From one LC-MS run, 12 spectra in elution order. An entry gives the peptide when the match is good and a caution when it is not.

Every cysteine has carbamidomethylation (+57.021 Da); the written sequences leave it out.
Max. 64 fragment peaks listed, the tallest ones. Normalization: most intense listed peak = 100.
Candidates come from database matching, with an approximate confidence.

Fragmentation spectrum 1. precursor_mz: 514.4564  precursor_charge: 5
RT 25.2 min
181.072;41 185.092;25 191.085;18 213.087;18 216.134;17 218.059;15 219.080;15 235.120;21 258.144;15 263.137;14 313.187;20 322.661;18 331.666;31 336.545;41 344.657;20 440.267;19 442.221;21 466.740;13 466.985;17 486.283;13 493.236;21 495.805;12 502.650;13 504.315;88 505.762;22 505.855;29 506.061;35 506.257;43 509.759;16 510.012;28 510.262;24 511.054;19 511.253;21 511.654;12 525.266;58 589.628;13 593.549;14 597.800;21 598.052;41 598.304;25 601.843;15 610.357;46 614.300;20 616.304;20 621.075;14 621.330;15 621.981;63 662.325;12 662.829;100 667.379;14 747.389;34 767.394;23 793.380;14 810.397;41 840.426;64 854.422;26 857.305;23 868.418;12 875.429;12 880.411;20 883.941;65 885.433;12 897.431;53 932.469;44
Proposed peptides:
1. [+43.0058]-HPSKPDPSGECNPDLRLRGHQK: good, 90%
Matched intensity: 41%
Protein: Histone-binding protein RBBP4 (RBBP4, Q09028)
Residues whose order the peaks leave open: P2-D6, G9-E10, P13-D14, L15-K22
Peak assignments: 181.072: b1 | 258.144: y2-NH3 | 313.187: PSK internal | 336.545: y8+++ | 344.657: b6-NH3++ | 495.805: y8-NH3++ | 504.315: y8++ | 511.054: parent-NH3^5 | 511.253: parent-NH3^5 isotope | 525.266: PSKPD internal | 589.628: y15+++ | 601.843: y10-NH3++ | 610.357: y10++ | 621.981: y16+++ | 667.379: y11++ | 747.389: y12++ | 840.426: y14++ | 875.429: y15-NH3++ | 883.941: y15++ | 932.469: y16++

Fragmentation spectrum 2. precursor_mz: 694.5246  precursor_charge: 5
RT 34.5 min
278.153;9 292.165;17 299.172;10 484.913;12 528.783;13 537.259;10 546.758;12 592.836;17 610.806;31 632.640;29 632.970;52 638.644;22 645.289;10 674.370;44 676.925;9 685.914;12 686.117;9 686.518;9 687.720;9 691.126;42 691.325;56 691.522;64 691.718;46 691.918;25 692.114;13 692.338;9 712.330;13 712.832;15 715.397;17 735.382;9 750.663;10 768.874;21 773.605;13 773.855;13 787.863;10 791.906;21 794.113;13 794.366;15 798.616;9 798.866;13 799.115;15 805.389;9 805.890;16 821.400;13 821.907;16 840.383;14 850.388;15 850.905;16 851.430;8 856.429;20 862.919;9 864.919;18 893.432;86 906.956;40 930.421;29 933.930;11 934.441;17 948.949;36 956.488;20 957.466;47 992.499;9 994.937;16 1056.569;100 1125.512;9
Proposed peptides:
1. RHMRTHSGEKPYECYICHARFTQSGTMK: good, 90%
Matched intensity: 13%
Protein: Transcriptional repressor CTCF (CTCF, P49711)
Residues whose order the peaks leave open: R1-E9, P11-Y12, C14-Y15, C17-T26, M27-K28
Peak assignments: 278.153: y2 | 537.259: b13+++ | 546.758: b9++ | 610.806: b10++ | 712.330: y12++ | 712.832: y12++ isotope | 768.874: y13++ | 805.389: b13++ | 805.890: b13++ isotope | 930.421: y15++ | 994.937: y16++

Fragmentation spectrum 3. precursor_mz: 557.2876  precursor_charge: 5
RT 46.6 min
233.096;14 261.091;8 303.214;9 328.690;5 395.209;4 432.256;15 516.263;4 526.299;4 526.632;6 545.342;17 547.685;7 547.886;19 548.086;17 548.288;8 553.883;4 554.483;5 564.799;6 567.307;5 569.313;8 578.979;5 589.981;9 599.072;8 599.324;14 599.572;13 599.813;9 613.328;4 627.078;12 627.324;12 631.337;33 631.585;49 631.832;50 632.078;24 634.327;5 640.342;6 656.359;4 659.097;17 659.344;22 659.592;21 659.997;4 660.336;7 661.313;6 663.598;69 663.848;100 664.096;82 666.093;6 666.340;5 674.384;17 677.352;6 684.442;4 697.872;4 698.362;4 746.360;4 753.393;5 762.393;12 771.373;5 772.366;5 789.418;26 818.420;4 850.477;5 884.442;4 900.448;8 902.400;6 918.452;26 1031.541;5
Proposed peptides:
1. MEEERNIIPREEKPIEDEIERK: firm, 99%
Matched intensity: 20%
Protein: AT-rich interactive domain-containing protein 4B (ARID4B, Q4LE39)
Residues whose order the peaks leave open: M1-E2, E3-I7, P9-K13, R21-K22
Peak assignments: 233.096: a2 | 261.091: b2 | 303.214: y2 | 328.690: y5-H2O++ | 395.209: y6++ | 432.256: y3 | 545.342: y4 | 553.883: parent-NH3^5 | 564.799: y9++ | 589.981: y14+++ | 640.342: PREEK internal | 674.384: y5 | 789.418: y6 | 900.448: y7-H2O | 902.400: b7 | 918.452: y7 | 1031.541: y8

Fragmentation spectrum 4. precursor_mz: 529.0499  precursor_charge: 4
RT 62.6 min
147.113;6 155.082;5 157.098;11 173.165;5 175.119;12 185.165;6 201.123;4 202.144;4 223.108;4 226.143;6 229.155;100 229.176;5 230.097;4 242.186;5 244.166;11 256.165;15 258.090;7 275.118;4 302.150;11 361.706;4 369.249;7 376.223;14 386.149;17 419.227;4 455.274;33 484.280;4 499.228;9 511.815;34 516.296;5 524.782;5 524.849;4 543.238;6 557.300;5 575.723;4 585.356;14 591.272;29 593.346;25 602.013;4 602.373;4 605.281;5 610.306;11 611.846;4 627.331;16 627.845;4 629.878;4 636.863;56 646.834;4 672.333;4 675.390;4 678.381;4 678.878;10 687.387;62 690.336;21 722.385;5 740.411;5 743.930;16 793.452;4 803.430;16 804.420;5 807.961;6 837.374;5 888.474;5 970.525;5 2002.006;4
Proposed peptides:
1. KLPCQITSYLVAHTLGRR: firm, 99%
Matched intensity: 49%
Protein: Phosphatidylserine lipase ABHD16A (ABHD16A, O95870)
Residues whose order the peaks leave open: K1-L2, P3-C4, V11-H13, T14-R17
Peak assignments: 175.119: y1 | 230.097: PC-CO internal | 242.186: b2 | 258.090: PC internal | 361.706: b6-H2O++ | 376.223: YLV internal | 386.149: PCQ internal | 455.274: y8++ | 511.815: y9++ | 585.356: y5-NH3 | 593.346: y10++ | 602.373: y5 | 610.306: b5-NH3 | 627.331: b5 | 636.863: y11++ | 678.381: y12-H2O++ | 678.878: b12-H2O++ | 687.387: y12++ | 740.411: b6 | 743.930: y13++ | 793.452: y7-NH3 | 807.961: y14++

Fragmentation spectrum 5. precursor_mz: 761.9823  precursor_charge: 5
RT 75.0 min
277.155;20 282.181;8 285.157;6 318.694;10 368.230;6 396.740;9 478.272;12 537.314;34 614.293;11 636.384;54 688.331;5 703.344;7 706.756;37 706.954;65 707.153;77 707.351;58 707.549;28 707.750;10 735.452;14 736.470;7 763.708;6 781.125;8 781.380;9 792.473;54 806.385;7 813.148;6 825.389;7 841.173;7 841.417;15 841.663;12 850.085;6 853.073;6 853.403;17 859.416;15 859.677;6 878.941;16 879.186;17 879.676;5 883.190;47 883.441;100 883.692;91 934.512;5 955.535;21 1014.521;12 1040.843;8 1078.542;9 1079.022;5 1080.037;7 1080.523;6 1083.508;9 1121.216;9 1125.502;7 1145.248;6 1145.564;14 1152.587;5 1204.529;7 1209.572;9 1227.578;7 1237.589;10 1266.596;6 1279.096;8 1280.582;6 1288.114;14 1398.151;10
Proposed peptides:
1. YLPALQGCRSVEEFQCLNRIEEGTYGVVYRAK: good, 90%
Matched intensity: 47%
Residues whose order the peaks leave open: Y1-L2, P3-A4, L5-Q6, G7-F14, L17-N18, R19-T24, Y29-K32
Peak assignments: 277.155: b2 | 282.181: LPA internal | 318.694: y5++ | 368.230: y6++ | 396.740: y7++ | 478.272: y8++ | 537.314: y4 | 636.384: y5 | 706.756: y30^5 | 706.954: y30^5 isotope | 707.153: y30^5 2nd isotope | 707.351: y30^5 3rd isotope | 735.452: y6 | 792.473: y7 | 934.512: y16++ | 955.535: y8 | 1014.521: y17++ | 1040.843: y26+++ | 1078.542: y18++ | 1083.508: b18++ | 1121.216: y28+++

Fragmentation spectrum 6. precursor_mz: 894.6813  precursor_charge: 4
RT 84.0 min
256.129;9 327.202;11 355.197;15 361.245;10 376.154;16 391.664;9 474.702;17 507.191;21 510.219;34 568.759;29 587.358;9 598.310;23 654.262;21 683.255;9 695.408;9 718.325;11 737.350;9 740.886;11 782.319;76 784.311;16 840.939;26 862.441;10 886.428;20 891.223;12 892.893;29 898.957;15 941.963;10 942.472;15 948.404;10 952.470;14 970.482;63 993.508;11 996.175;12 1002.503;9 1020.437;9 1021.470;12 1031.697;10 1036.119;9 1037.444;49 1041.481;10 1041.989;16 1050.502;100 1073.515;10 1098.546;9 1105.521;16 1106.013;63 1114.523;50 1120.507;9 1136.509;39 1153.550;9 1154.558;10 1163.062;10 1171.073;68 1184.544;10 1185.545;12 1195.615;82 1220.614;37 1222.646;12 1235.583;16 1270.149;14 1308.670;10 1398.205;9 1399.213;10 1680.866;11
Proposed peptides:
1. VM[+15.9949]EMFQPSAVVLQCGSDSLSGDRLGCFNLTIK: fair, 80%
2. VMEM[+15.9949]FQPSAVVLQCGSDSLSGDRLGCFNLTIK: speculative, 5%
Protein: Histone deacetylase 1 (HDAC1, Q13547)
Peak assignments for the first candidate: 256.129: PSA internal | 355.197: PSAV internal | 361.245: y3 | 376.154: b3 | 507.191: b4 | 654.262: b5 | 718.325: b6-CH4SO | 740.886: y13++ | 782.319: b6 | 840.939: y15++ | 941.963: y17++ | 942.472: y17++ isotope | 948.404: b8-H2O | 970.482: y18++ | 1037.444: b9 | 1041.481: y19-H2O++ | 1041.989: y19-NH3++ | 1050.502: y19++ | 1105.521: y20-H2O++ | 1106.013: y20-NH3++ | 1114.523: y20++ | 1136.509: b10 | 1171.073: y21++ | 1220.614: y22++ | 1235.583: b11 | 1270.149: y23++ | 1680.866: y15

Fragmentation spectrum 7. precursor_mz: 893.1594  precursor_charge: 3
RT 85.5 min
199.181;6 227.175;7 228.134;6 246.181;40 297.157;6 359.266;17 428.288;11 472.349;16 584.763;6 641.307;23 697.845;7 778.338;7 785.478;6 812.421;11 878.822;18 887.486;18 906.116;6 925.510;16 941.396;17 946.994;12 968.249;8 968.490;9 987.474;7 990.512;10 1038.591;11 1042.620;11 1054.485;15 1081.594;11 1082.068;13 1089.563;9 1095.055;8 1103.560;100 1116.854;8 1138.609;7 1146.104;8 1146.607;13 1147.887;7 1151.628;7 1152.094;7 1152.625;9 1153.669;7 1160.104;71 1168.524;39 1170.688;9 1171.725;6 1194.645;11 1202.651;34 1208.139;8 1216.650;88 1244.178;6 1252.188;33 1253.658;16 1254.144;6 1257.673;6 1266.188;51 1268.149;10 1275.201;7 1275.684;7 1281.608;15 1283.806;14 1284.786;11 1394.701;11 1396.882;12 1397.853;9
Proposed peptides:
1. [+43.0058]-MVSRCTYLNILLQTRSPEILVK: firm, 99%
Matched intensity: 66%
Protein: Serine/threonine-protein phosphatase 1 regulatory subunit 10 (PPP1R10, Q96QC0)
Residues whose order the peaks leave open: V2-T6, T14-R15, P17-E18
Peak assignments: 199.181: IL-CO internal | 227.175: IL internal | 228.134: LN internal | 246.181: y2 | 359.266: y3 | 472.349: y4 | 584.763: b9++ | 641.307: b10++ | 697.845: b11++ | 778.338: b6 | 785.478: y7 | 887.486: parent-NH3+++ | 941.396: b7 | 946.994: b15++ | 990.512: b16++ | 1042.620: y9 | 1054.485: b8 | 1095.055: b18-NH3++ | 1103.560: b18++ | 1153.669: y10-NH3 | 1160.104: b19++ | 1168.524: b9 | 1170.688: y10 | 1208.139: b20-NH3++ | 1216.650: b20++ | 1252.188: y21++ | 1257.673: b21-NH3++ | 1266.188: b21++ | 1281.608: b10 | 1394.701: b11

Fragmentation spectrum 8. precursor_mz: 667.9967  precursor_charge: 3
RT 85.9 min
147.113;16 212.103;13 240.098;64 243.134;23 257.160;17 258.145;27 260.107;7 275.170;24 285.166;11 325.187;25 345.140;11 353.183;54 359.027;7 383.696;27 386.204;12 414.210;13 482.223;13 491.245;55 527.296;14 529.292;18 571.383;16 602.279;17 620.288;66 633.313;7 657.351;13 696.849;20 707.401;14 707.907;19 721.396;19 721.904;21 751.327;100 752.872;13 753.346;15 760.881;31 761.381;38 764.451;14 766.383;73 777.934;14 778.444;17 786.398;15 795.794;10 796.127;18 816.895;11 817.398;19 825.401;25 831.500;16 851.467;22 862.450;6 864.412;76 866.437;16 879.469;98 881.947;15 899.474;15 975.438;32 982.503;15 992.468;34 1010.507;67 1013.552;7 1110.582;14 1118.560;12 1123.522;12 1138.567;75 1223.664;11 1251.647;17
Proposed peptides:
1. [-17.0265]-QQLEQRLMQLMESEQK: firm, 99%
Matched intensity: 79%
Protein: Kinectin (KTN1, Q86UP2)
Residues whose order the peaks leave open: Q1-Q2, S13-E14
Peak assignments: 147.113: y1 | 212.103: a2 | 240.098: b2 | 243.134: LE internal | 257.160: y2-H2O | 258.145: y2-NH3 | 260.107: MQ internal | 275.170: y2 | 285.166: QR internal | 325.187: a3 | 345.140: SEQ internal | 353.183: b3 | 383.696: b6++ | 386.204: y3-H2O | 414.210: EQR internal | 482.223: b4 | 491.245: y4 | 527.296: LEQR internal | 529.292: QRLM internal | 602.279: y5-H2O | 620.288: y5 | 696.849: y11++ | 751.327: y6 | 760.881: y12++ | 761.381: y12++ isotope | 766.383: b6 | 816.895: y13-NH3++ | 817.398: y13-NH3++ isotope | 825.401: y13++ | 851.467: a7 | 862.450: b7-NH3 | 864.412: y7 | 879.469: b7 | 881.947: y14++ | 975.438: y8-NH3 | 992.468: y8 | 1010.507: b8 | 1123.522: y9 | 1138.567: b9 | 1251.647: b10

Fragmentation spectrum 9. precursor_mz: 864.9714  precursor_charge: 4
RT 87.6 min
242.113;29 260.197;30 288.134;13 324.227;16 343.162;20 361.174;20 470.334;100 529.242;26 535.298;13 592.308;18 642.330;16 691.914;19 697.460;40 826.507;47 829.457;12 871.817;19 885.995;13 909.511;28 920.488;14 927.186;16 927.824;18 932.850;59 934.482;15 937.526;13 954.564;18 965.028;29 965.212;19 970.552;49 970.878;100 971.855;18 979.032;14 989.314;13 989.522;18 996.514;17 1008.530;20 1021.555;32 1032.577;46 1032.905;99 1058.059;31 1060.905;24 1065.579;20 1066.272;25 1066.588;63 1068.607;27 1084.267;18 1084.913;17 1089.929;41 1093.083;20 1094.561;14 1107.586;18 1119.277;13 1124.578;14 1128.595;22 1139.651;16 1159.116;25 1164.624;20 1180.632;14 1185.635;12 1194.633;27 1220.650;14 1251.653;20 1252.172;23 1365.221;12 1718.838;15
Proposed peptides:
1. TSATWLALSRIAGLCNRAVFQANQENLPILK isolated at M+1: good, 90%
Matched intensity: 61%
Protein: Sodium/potassium-transporting ATPase subunit alpha-1 (ATP1A1, P05023)
Residues whose order the peaks leave open: T1-S2, A3-T4, A7-I11, G13-V19, F20-Q21, N26-L27, P28-I29, L30-K31
Peak assignments: 242.113: b3-H2O | 260.197: y2 | 288.134: TW internal | 324.227: LPI internal | 343.162: b4-H2O | 361.174: b4 | 470.334: y4 | 529.242: b5-H2O | 535.298: b10-H2O++ | 642.330: b6-H2O | 697.460: y6 | 826.507: y7 | 920.488: b25+++ | 932.850: y25+++ | 937.526: y8-NH3 | 954.564: y8 | 970.552: y26+++ | 970.878: y26+++ isotope | 1021.555: b19++ | 1032.577: y27+++ | 1032.905: y27+++ isotope | 1068.607: y9 | 1089.929: y29+++ | 1093.083: y19++ | 1128.595: y20++ | 1139.651: y10 | 1159.116: b21++ | 1185.635: b22-H2O++ | 1194.633: b22++ | 1251.653: b23++

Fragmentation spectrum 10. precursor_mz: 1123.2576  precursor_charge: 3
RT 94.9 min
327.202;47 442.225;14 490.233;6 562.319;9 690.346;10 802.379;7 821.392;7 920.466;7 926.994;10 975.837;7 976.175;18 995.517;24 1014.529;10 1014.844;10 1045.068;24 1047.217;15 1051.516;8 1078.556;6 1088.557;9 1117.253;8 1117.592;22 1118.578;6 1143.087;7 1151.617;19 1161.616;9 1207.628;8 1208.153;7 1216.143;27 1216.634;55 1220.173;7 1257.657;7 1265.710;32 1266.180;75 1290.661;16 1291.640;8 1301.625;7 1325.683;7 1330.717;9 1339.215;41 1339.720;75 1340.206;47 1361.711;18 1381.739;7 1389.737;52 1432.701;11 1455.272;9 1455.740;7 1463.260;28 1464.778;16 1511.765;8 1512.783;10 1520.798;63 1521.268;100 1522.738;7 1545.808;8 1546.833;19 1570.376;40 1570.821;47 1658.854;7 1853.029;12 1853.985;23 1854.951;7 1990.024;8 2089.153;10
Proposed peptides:
1. NLVDFTFVENVVHGHILAAEQLSRDSTLGGK isolated at M+1: good, 90%
Matched intensity: 51%
Protein: Sterol-4-alpha-carboxylate 3-dehydrogenase, decarboxylating (NSDHL, Q15738)
Residues whose order the peaks leave open: N1-V3, F7-V8, N10-V11, G14-I16, L17-A18, Q21-L22, S23-D25, S26-K31
Peak assignments: 327.202: b3 | 442.225: b4 | 490.233: FVEN internal | 562.319: y6 | 690.346: b6 | 920.466: y9 | 926.994: y18++ | 995.517: y19++ | 1045.068: y20++ | 1117.253: parent-NH3+++ | 1117.592: parent-NH3+++ isotope | 1143.087: y22-NH3++ | 1151.617: y22++ | 1161.616: y11 | 1207.628: y23-NH3++ | 1216.143: y23++ | 1216.634: y23++ isotope | 1290.661: y12 | 1330.717: y25-NH3++ | 1339.215: y25++ | 1339.720: y25++ isotope | 1361.711: y13 | 1389.737: y26++ | 1463.260: y27++ | 1511.765: y28-H2O++ | 1520.798: y28++ | 1545.808: y15 | 1990.024: y19 | 2089.153: y20

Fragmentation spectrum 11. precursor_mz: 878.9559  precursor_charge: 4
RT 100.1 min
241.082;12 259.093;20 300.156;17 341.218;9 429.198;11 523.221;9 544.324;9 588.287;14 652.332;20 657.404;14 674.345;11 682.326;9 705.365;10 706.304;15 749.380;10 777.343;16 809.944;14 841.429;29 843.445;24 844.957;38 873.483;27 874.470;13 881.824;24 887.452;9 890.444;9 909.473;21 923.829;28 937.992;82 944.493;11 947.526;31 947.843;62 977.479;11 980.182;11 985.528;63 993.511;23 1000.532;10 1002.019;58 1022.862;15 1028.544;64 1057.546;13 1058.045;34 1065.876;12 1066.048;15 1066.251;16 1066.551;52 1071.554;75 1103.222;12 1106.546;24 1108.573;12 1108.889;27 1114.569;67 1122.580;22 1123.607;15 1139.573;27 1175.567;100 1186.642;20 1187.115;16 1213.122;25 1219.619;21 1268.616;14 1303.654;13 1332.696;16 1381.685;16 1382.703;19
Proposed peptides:
1. GLEEENAQLRGALQQGEAFQRALESELQQLR isolated at M+1: good, 90%
Matched intensity: 54%
Protein: Pre-B-cell leukemia transcription factor-interacting protein 1 (PBXIP1, Q96AQ6)
Residues whose order the peaks leave open: G1-L2, N6-A7, Q8-L9, R10-A12, A18-R21, A22-E24, S25-E26, Q28-R31
Peak assignments: 241.082: EE-H2O internal | 259.093: EE internal | 300.156: b3 | 429.198: b4 | 544.324: y4 | 657.404: y5 | 843.445: y22+++ | 844.957: y14++ | 873.483: y7 | 909.473: y15++ | 923.829: y24+++ | 937.992: y16++ | 985.528: y26+++ | 993.511: y17-NH3++ | 1002.019: y17++ | 1028.544: y27+++ | 1057.546: y18-NH3++ | 1058.045: y18-NH3++ isotope | 1066.048: y18++ | 1066.551: y18++ isotope | 1071.554: y28+++ | 1114.569: y29+++ | 1122.580: y19++ | 1186.642: y10 | 1268.616: b12 | 1381.685: b13

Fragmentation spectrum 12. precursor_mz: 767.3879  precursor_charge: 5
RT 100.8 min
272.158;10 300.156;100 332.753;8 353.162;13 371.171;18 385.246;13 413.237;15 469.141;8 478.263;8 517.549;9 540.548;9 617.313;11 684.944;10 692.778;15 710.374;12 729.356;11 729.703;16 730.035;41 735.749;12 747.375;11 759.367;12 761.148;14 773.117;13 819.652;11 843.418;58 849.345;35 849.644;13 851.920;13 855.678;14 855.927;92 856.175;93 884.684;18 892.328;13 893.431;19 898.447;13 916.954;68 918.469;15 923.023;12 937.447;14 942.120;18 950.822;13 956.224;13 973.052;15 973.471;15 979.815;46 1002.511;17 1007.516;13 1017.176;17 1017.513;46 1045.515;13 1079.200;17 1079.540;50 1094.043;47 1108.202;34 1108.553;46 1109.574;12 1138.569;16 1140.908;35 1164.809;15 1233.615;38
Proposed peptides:
1. LGELPSWILMRDFSPSGIFGAFQRGYYRYYNK isolated at M+1: good, 90%
Matched intensity: 41%
Protein: ATP synthase F(0) complex subunit f, mitochondrial (ATP5MF, P56134)
Residues whose order the peaks leave open: L1-E3, I8-S14, S16-G17, G20-K32
Peak assignments: 272.158: a3 | 300.156: b3 | 353.162: PSW-H2O internal | 371.171: PSW internal | 385.246: a4 | 413.237: b4 | 729.703: y18+++ | 730.035: y18+++ isotope | 843.418: y13++ | 916.954: y14++ | 973.471: y15++ | 1017.176: y25+++ | 1017.513: y25+++ isotope | 1045.515: y17++ | 1079.200: y26+++ | 1079.540: y26+++ isotope | 1094.043: y18++ | 1108.202: y27+++

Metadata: Taxon: Homo sapiens. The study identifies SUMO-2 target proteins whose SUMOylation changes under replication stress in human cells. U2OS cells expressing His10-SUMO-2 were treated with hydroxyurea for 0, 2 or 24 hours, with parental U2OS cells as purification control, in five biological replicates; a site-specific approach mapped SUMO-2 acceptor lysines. Proteins were proteolysed with trypsin. Peptide fragmentation: HCD.